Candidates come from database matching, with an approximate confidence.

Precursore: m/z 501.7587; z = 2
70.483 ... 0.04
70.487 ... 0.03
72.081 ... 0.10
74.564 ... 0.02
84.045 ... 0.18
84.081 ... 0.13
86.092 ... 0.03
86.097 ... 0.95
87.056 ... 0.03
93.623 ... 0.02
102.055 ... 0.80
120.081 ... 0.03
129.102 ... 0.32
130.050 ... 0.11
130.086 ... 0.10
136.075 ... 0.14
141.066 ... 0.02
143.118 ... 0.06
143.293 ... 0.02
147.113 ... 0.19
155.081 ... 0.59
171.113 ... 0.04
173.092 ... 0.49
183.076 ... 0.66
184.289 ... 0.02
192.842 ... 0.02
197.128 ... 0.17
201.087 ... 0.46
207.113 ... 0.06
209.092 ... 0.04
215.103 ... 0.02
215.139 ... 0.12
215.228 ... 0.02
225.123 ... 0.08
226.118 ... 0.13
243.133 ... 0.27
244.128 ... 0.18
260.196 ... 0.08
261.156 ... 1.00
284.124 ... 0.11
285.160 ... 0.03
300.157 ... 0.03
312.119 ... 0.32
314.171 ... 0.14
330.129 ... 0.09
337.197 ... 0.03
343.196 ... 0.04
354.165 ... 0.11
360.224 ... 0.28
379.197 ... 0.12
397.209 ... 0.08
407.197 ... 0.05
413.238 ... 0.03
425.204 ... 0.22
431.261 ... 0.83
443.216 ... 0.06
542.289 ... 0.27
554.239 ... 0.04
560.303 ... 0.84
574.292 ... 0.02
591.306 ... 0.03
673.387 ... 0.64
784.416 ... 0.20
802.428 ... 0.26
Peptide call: EAELEAVNK (99%)
Elemental formula: C42H71N11O17
Error: -0.1 ppm
Matched intensity: 83%
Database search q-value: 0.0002
Source protein: Putative auto-transporter adhesin, head GIN domain (SAMN05444388_101928, A0A1M5HMU5)
Neutral mass: 1001.503 Da
Peak identities:
| m/z | ion |
|---|---|
| 147.113 | y1 |
| 261.156 | y2 |
| 360.224 | y3 |
| 431.261 | y4 |
| 560.303 | y5 |
| 673.387 | y6 |
| 337.197 | y6++ |
| 802.428 | y7 |
| 201.087 | b2 |
| 330.129 | b3 |
| 443.216 | b4 |
| 129.102 | y1-H2O |
| 130.086 | y1-NH3 |
| 244.128 | y2-NH3 |
| 343.196 | y3-NH3 |
| 542.289 | y5-H2O |
| 784.416 | y7-H2O |
| 183.076 | b2-H2O |
| 312.119 | b3-H2O |
| 425.204 | b4-H2O |
| 102.055 | a1 |
| 173.092 | a2 |
| 143.118 | internal AV-CO |
| 171.113 | internal AV |
| 215.139 | internal EL-CO |
| 225.123 | internal EL-H2O |
| 243.133 | internal EL |
| 300.157 | internal EAV |
| 314.171 | internal AEL |
| 413.238 | internal LEAV |
| 72.081 | imm V |
| 84.045 | imm E-H2O |
| 84.081 | imm K-NH3 |
| 86.097 | imm L/I |
| 87.056 | imm N |

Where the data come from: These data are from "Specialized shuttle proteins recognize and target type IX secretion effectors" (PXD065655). In terms of species, the sample is from Flavobacterium johnsoniae. Sample conditions: strain: CJ1827 (streptomycin-resistant derivative of ATCC 17061); material: cell lysate; medium: Casitone Yeast Extract (CYE); extract: anti-GFP co-immunoprecipitation after DSSO cross-linking. Proteolytic enzyme: trypsin. Run on Q Exactive Plus. Multiply charged fragments may be listed at their singly charged m/z, since the data were charge-deconvoluted.